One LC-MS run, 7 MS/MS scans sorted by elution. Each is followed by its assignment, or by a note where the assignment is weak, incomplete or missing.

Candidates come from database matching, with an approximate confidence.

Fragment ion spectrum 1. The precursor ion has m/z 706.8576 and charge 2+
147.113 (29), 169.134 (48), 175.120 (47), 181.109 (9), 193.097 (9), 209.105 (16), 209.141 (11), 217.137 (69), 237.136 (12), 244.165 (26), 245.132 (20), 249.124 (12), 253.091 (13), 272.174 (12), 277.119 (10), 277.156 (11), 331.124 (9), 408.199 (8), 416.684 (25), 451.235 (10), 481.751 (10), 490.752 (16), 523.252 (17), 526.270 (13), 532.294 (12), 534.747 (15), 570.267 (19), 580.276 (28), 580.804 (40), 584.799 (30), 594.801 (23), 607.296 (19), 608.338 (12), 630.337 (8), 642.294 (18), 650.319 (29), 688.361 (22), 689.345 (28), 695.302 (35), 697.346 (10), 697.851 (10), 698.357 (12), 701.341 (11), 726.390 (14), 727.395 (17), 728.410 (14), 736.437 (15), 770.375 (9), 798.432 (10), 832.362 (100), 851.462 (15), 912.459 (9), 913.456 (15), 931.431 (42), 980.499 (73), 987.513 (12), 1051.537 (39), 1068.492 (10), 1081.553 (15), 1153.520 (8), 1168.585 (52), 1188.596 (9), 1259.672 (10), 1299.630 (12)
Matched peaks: 147.113: y1, 736.437: y5, 851.462: y6, 980.499: y7, 490.752: y7²⁺, 1081.553: y8, 1168.585: y9, 584.799: y9²⁺, 1299.630: y10, 650.319: y10²⁺, 245.132: b2, 1153.520: b9, 481.751: y7-H2O²⁺, 217.137: a2, 697.851: precursor-H2O²⁺, 698.357: precursor-H2O²⁺ isotope
Interpretation: IMSTEDK(+57.02)QYLK
Confidence: 45%
Other possibilities: none

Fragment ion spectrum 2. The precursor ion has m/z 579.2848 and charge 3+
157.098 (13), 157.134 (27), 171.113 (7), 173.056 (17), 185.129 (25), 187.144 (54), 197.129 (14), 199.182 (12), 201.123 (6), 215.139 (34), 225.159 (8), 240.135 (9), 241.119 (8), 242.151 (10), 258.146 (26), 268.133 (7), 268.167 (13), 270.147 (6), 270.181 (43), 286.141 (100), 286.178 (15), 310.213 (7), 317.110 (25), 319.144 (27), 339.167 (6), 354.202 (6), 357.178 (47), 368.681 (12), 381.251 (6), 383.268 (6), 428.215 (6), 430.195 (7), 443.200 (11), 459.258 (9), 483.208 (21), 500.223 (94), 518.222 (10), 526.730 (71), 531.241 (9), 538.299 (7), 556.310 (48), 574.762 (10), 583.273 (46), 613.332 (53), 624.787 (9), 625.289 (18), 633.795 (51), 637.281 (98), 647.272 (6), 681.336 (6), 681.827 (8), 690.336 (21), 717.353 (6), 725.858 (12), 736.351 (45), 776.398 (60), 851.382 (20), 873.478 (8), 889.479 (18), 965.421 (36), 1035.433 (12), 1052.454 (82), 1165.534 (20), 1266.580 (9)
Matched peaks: 443.200: y4, 500.223: y5, 637.281: y6, 319.144: y6²⁺, 736.351: y7, 368.681: y7²⁺, 851.382: y8, 965.421: y9, 1052.454: y10, 526.730: y10²⁺, 1165.534: y11, 583.273: y11²⁺, 1266.580: y12, 633.795: y12²⁺, 690.336: y13²⁺, 725.858: y14²⁺, 173.056: b2, 286.141: b3, 357.178: b4, 1035.433: y10-NH3, 518.222: y10-NH3²⁺, 574.762: y11-NH3²⁺, 624.787: y12-H2O²⁺, 625.289: y12-NH3²⁺, 681.336: y13-H2O²⁺, 681.827: y13-NH3²⁺, 268.133: b3-H2O, 339.167: b4-H2O, 258.146: a3, 157.134: internal LA-CO, 171.113: internal GL, 185.129: internal LA, 187.144: internal LT-CO, 197.129: internal LT-H2O, 201.123: internal LS, 215.139: internal LT, 242.151: internal GLA, 268.167: internal ALT-H2O, 286.178: internal ALT, 317.110: internal SND, 430.195: internal LSND
Interpretation: DGLALTLSNDVHGND(-18.01)GR
Confidence: 85%
Other possibilities: none
Monoisotopic mass: 1734.8285 Da

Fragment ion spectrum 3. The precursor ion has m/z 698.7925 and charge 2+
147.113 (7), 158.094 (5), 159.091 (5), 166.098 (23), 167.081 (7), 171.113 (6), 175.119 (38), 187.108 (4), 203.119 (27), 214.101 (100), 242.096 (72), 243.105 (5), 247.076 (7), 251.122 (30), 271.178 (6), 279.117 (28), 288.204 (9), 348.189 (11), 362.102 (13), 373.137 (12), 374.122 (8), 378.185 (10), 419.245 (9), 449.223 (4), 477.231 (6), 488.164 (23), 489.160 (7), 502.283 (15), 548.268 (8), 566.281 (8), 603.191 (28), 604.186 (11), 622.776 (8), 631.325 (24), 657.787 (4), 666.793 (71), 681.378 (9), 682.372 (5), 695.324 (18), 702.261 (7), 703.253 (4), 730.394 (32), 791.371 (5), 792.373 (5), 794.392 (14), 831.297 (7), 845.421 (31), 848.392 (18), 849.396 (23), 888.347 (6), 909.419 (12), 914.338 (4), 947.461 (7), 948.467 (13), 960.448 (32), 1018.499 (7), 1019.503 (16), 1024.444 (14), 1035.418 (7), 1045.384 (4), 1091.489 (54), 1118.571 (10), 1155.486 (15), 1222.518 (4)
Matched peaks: none made
Interpretation: unidentified

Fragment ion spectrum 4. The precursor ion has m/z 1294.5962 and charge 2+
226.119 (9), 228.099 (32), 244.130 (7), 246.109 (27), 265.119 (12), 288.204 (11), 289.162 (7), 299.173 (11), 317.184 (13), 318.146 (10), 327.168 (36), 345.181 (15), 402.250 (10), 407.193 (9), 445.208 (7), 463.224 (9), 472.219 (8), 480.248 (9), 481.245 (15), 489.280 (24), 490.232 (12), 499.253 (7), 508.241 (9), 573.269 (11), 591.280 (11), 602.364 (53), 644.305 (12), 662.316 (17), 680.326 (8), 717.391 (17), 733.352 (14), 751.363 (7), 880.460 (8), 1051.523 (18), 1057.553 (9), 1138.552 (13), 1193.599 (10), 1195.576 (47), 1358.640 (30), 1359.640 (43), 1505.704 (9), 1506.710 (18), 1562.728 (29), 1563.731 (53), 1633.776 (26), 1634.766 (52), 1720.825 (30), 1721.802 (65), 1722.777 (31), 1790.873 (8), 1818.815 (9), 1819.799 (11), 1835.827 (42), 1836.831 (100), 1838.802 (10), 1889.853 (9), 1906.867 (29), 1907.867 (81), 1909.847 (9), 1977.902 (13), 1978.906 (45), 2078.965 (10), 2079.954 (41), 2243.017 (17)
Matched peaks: 288.204: y2, 402.250: y3, 489.280: y4, 602.364: y5, 717.391: y6, 880.460: y7, 1051.523: y9, 1138.552: y10, 1195.576: y11, 1358.640: y12, 1505.704: y13, 1562.728: y14, 1633.776: y15, 1720.825: y16, 1835.827: y17, 1906.867: y18, 1977.902: y19, 2078.965: y20, 246.109: b3, 345.181: b4, 508.241: b5, 680.326: b7, 751.363: b8, 1818.815: y17-NH3, 1889.853: y18-NH3, 228.099: b3-H2O, 327.168: b4-H2O, 490.232: b5-H2O, 591.280: b6-H2O, 662.316: b7-H2O, 733.352: b8-H2O, 317.184: a4, 480.248: a5, 226.119: internal GSV-H2O, 244.130: internal GSV, 265.119: internal YT, 407.193: internal GSVY, 1359.640: y12 isotope, 1506.710: y13 isotope, 1563.731: y14 isotope, 1634.766: y15 isotope, 1836.831: y17 isotope, 1907.867: y18 isotope, 1978.906: y19 isotope, 2079.954: y20 isotope
Interpretation: TGSVYTAAN(+0.98)SAGFYGSGNYDLSNLR picked at isotope +2
Confidence: 90%
Other possibilities: none
Monoisotopic mass: 2585.1670 Da
Taxon: Bombyx mori

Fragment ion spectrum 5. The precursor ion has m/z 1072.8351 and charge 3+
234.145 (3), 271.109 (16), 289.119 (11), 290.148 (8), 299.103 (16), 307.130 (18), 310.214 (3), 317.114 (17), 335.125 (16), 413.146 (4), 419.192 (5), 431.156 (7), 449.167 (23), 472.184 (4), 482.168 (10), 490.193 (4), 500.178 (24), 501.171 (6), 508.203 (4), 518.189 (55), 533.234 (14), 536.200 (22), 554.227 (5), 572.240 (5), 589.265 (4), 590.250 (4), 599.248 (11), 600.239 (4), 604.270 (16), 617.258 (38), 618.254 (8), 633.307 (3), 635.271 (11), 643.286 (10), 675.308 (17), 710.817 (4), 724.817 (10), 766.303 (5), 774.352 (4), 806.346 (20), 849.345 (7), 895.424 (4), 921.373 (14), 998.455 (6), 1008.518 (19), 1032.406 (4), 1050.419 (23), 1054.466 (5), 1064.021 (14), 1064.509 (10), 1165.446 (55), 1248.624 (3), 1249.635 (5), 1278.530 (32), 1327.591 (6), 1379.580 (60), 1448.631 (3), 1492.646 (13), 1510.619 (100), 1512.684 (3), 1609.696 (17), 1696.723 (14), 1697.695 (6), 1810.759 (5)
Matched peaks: 998.455: y10, 1327.591: y13, 643.286: b10²⁺, 1448.631: b11, 724.817: b11²⁺, 774.352: b12²⁺, 895.424: b14²⁺, 1512.684: b27-NH3²⁺
Interpretation: FTHLQHDEYNYVIEVNNTGGGSVMGMFR picked at isotope +1
Confidence: 60%
Other possibilities: none

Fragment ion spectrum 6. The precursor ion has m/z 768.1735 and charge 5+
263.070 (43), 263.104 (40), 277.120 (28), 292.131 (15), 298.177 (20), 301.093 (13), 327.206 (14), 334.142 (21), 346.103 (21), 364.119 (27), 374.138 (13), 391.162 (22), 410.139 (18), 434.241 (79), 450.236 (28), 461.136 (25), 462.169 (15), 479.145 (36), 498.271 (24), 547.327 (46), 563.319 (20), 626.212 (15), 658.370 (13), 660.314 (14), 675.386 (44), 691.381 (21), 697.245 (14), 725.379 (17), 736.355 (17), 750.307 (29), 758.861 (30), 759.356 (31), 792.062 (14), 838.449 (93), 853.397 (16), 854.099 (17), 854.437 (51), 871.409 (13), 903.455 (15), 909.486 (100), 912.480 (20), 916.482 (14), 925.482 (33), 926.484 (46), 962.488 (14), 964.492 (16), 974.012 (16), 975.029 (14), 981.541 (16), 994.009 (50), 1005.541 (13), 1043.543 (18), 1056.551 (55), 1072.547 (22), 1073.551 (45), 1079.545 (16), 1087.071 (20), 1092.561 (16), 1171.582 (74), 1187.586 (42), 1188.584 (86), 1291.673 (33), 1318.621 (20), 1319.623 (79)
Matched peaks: 498.271: y4, 962.488: y8, 912.480: y15²⁺, 994.009: y16²⁺, 1043.543: y17²⁺, 1087.071: y18²⁺, 1187.586: y20²⁺, 792.062: y20³⁺, 854.099: y22³⁺, 853.397: b7, 1072.547: y9-H2O, 1073.551: y9-NH3, 903.455: y15-H2O²⁺, 298.177: b3-H2O, 854.437: y22³⁺ isotope
Interpretation: LTTFFENFEFDASNSVYFSKEEIKNNHVHDVK picked at isotope +1
Confidence: 85%
Other possibilities: none
Monoisotopic mass: 3834.8166 Da
Taxon: Bombyx mori

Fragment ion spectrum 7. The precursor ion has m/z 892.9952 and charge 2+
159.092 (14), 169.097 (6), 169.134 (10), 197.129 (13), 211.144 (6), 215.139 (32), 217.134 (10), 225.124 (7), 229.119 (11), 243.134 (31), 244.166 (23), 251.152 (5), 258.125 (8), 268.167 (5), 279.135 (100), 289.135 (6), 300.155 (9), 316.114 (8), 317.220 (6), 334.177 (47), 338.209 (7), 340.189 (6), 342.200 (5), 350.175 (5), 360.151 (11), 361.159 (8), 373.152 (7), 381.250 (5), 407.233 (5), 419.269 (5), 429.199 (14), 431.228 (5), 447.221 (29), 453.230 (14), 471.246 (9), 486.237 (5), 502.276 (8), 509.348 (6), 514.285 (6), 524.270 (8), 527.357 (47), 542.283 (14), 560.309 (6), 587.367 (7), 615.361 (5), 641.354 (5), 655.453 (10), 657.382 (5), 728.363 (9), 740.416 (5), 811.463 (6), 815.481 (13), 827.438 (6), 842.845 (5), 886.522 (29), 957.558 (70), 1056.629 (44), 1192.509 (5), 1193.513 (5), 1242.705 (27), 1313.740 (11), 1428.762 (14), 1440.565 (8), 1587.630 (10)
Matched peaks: 317.220: y3, 527.357: y5, 655.453: y6, 815.481: y7, 886.522: y8, 957.558: y9, 1056.629: y10, 1242.705: y11, 1313.740: y12, 657.382: y12²⁺, 1428.762: y13, 243.134: b2, 471.246: b4, 542.283: b5, 728.363: b6, 827.438: b7, 225.124: b2-H2O, 338.209: b3-H2O, 524.270: b5-H2O, 215.139: a2, 514.285: a5, 211.144: internal PL, 229.119: internal LD, 258.125: internal AW, 268.167: internal PLG, 289.135: internal C(+57.02)K, 300.155: internal LDA, 373.152: internal DAW, 381.250: internal PLGL, 486.237: internal LDAW, 159.092: imm W
Interpretation: ELLDAWVAAC(+57.02)KPLGLK picked at isotope +1
Confidence: 99%
Other possibilities: none
Monoisotopic mass: 1782.9702 Da
Taxon: Bombyx mori

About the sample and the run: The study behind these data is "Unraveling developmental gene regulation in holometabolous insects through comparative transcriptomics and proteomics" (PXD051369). Sample species: Bombyx mori. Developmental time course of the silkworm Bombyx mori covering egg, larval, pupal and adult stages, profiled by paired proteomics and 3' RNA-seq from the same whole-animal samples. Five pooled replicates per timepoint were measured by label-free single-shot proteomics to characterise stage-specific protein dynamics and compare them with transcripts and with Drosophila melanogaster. Experimental condition: material: whole animal; time: pupa, day 3 post-pupation; stage: pupa. The proteins underwent trypsin digestion. The spectra come from Orbitrap Exploris 480, and fragmentation was by HCD.